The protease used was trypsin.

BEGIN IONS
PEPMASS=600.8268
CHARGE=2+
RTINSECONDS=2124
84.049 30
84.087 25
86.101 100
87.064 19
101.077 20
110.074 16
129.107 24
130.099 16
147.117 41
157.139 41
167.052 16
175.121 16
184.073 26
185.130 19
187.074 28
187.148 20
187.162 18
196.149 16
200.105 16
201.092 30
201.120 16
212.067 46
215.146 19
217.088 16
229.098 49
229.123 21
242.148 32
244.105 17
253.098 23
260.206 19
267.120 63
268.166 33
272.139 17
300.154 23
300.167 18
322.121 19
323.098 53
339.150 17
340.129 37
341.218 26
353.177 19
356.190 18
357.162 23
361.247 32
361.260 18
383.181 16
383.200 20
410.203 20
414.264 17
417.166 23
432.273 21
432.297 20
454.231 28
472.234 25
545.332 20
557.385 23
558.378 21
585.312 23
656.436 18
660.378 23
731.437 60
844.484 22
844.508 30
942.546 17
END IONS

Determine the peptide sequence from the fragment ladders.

A precursor at m/z 600.8268 with charge 2+ means a neutral mass of 1199.639 Da.

Reading from the C-terminal end, the y series starts at water plus a proton (19.018):
y1 147.117: +128.099 = K
y2 260.206: +113.089 = L/I
y3 361.247: +101.041 = T
y4 432.273: +71.026 = A
y6 660.378: +228.105 = possibly D + L/I, or E + V, or M + P, or N + N (order not shown)
y8 844.508: +184.130 = possibly A + L/I (order not shown)
The whole peptide (MH+) lies 356.14 above the last y ion, matching an open gap

Starting from a proton (1.007), the b series reads from the N-terminus:
b2 229.098: +228.091 = possibly M + P, or N + N (order not shown)
b3 357.162: +128.064 = Q

These singly charged ions give only part of the sequence: <gap 228.091>Q<gap 184.130><gap 228.105>ATLK. Leu and Ile weigh the same, so both are written L.

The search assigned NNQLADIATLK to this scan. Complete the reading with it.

228.091 = NN (calculated 228.086)
184.130 = LA (calculated 184.121)
228.105 = DI (calculated 228.111)
Calculated mass 1199.651 Da; observed 1199.639 Da.

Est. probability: 0.99
Peak annotations:
| m/z | ion |
|---|---|
| 147.117 | y1 |
| 260.206 | y2 |
| 361.247 | y3 |
| 432.273 | y4 |
| 660.378 | y6 |
| 731.437 | y7 |
| 844.508 | y8 |
| 229.098 | b2 |
| 357.162 | b3 |
| 414.264 | y4-H2O |
| 212.067 | b2-NH3 |
| 339.150 | b3-H2O |
| 340.129 | b3-NH3 |
| 201.092 | a2 |
| 300.154 | internal-LAD |
| 356.190 | internal-NQL |